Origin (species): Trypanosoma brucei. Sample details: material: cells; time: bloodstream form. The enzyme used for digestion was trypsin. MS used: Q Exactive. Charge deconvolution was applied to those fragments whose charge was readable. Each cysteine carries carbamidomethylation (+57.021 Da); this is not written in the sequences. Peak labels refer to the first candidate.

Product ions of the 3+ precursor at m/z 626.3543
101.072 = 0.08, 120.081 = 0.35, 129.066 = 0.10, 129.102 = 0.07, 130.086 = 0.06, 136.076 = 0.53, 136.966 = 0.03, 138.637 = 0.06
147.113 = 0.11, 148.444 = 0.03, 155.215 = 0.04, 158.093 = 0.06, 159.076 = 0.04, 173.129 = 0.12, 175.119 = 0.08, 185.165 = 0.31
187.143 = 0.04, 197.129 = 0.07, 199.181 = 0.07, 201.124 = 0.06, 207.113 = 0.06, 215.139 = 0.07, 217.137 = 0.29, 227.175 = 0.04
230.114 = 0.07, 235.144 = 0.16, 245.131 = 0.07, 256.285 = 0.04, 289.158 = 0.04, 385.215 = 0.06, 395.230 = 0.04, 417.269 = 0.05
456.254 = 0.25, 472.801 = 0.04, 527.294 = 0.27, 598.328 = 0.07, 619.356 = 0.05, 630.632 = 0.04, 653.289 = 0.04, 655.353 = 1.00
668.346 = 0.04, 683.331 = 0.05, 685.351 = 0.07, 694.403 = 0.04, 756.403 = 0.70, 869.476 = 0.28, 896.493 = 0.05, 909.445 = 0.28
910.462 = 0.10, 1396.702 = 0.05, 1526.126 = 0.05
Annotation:
* 101.072 = immonium Q
* 129.066 = internal GA
* 158.093 = y1-NH3
* 159.076 = internal TG
* 175.119 = y1
* 185.165 = a2
* 187.143 = internal LT-CO
* 197.129 = internal LT-H2O
* 199.181 = internal LI-CO
* 215.139 = internal LT
* 227.175 = internal LI
* 230.114 = internal QT
* 385.215 = y3
* 456.254 = y4
* 527.294 = y5
* 598.328 = y6
* 655.353 = y7
* 685.351 = b7
* 756.403 = y8
* 869.476 = y9
Proposed peptide: VIQTGDAPLILTGAAALN(-17.03)R 65% or none of these 35%
Precursor neutral mass: 1876.041 Da